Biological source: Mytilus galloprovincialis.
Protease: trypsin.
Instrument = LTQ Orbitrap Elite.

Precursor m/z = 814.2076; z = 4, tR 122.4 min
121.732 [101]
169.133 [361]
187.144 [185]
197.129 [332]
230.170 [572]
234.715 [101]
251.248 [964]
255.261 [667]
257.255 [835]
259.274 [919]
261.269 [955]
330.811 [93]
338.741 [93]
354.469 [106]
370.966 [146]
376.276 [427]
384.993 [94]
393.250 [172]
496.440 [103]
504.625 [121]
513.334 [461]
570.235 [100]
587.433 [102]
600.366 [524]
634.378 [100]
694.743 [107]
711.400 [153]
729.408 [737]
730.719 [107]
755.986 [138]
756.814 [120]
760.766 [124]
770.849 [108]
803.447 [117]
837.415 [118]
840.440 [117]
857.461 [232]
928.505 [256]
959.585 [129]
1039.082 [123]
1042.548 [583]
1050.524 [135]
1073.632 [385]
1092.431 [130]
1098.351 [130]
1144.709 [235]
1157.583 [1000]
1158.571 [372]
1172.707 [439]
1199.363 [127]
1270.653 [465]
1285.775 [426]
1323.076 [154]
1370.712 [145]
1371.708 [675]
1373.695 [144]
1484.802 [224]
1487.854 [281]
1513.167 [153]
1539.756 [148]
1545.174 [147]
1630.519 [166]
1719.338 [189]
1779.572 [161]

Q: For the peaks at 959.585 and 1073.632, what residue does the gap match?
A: The peaks are 114.047 apart, matching asparagine (N) with residue mass 114.043.

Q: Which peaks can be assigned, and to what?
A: y(1)+ +K(tmt) (376.276); y(2)+ +H (513.334); y(3)+ +S (600.366); y(4)+ +E (729.408); y(5)+ +Q (857.461); y(6)+ +A (928.505); y(7)+ +N (1042.548); y(8)+ +N(deam) (1157.583); y(9)+ +I (1270.653); y(10)+ +T (1371.708); y(11)+ +L (1484.802); b(1)+ +(tmt)-K(tmt) (587.433); b(5)+ (959.585); b(6)+ +N (1073.632); b(7)+ +V (1172.707); b(8)+ +I (1285.775); y(4)-H2O+ (711.400); y(5)-NH3+ (840.440); a(7)+ (1144.709); internal-PV-CO (169.133); internal-PV (197.129); intact tag (230.170)

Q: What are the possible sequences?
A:
1. (tmt)-K(tmt)LGSDNVISNSPVLTIN(deam)NAQESHK(tmt) [90%]

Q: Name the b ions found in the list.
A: b1, b5, b6, b7 and b8.

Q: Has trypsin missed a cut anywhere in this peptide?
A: n = 1; after K1.

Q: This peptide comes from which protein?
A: Hemicentin (MGAL_10B052986, A0A8B6GHQ6), residues 3539 to 3562; the same sequence is also encoded elsewhere (other genes: 1).